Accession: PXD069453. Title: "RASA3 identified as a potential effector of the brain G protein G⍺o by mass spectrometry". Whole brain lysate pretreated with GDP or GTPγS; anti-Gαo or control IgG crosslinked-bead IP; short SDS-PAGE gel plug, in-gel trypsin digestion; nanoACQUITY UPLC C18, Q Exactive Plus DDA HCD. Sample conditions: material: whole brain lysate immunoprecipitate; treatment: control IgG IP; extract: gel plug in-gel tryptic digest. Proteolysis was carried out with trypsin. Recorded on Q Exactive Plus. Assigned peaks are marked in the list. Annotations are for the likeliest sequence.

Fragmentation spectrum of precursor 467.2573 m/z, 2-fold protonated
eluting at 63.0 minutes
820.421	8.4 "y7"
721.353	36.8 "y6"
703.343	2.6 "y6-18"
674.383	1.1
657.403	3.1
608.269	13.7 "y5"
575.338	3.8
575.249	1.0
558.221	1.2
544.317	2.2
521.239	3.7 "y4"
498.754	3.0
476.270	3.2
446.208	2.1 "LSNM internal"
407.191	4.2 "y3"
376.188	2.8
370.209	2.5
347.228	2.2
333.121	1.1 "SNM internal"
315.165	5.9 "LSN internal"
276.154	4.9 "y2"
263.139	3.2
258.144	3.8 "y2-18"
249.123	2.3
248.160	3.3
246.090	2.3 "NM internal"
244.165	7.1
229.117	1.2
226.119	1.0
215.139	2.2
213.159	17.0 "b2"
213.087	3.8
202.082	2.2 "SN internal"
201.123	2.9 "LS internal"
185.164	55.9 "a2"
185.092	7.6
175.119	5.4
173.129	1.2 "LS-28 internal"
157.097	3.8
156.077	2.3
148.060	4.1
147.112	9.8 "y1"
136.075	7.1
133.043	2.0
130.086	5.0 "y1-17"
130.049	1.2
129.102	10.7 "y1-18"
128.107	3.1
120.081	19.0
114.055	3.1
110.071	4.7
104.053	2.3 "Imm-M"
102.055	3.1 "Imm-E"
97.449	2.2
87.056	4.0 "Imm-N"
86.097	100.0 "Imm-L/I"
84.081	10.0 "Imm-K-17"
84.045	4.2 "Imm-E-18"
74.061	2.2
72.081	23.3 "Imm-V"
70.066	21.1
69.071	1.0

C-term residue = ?
K = lysine.

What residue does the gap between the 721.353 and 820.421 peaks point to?
The observed gap, 99.068, agrees with the residue mass of valine (V), 99.068.

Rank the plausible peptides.
IVLSNMEK (very strong)

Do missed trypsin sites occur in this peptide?
Count: 0.

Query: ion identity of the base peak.
Ion: Imm-L/I. m/z: 86.097. Corresponds to the immonium ion of leucine or isoleucine.

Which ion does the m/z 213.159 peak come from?
The peak at m/z 213.159 is b2: the first 2 residues (IV), charge 1+.

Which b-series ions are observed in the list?
b2.